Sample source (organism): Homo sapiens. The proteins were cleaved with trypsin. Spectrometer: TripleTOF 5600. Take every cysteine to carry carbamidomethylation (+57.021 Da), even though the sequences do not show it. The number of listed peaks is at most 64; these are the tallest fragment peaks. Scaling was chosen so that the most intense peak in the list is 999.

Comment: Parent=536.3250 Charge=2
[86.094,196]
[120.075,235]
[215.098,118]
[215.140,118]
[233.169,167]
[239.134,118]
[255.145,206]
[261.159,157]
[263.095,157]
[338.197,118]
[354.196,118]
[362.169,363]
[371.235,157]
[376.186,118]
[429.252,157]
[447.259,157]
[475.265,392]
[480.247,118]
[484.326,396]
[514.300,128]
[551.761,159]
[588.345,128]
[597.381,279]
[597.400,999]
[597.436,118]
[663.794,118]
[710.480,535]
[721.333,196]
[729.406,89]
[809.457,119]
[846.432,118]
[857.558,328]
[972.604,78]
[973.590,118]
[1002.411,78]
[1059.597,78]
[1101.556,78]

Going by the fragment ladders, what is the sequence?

The neutral mass of the precursor (m/z 536.3250, 2+) is 1070.635 Da.

y series, read from the C-terminus, starting from water plus a proton (19.018):
y? 371.235: +352.217 = a stretch of undetermined residues
y? 484.326: +113.091 = L/I
y? 597.400: +113.074 = L/I
y? 710.480: +113.080 = L/I
y? 857.558: +147.078 = F
y? 972.604: +115.046 = D
Mass difference, last y ion to MH+: 99.04 = V

The b ions, taken from the N-terminus, build up from a proton (1.007):
b? 362.169: +361.162 = a stretch of undetermined residues
b? 588.345: +226.176 = possibly L/I + L/I

From these steps alone: VDFLLL[352.217]. L is written for L/I.

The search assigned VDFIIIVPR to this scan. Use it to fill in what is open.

352.217: VPR, 352.222 by calculation
Its calculated mass is 1070.649 Da, and the precursor gives 1070.635.

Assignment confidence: secure, 99%
Fragment annotation:
imm L/I: 86.094
y2-NH3: 255.145
FI internal: 261.159
b3: 362.169
y3: 371.235
DFI internal: 376.186
y4: 484.326
b5: 588.345
y5: 597.400
y6: 710.480
y7: 857.558
y8: 972.604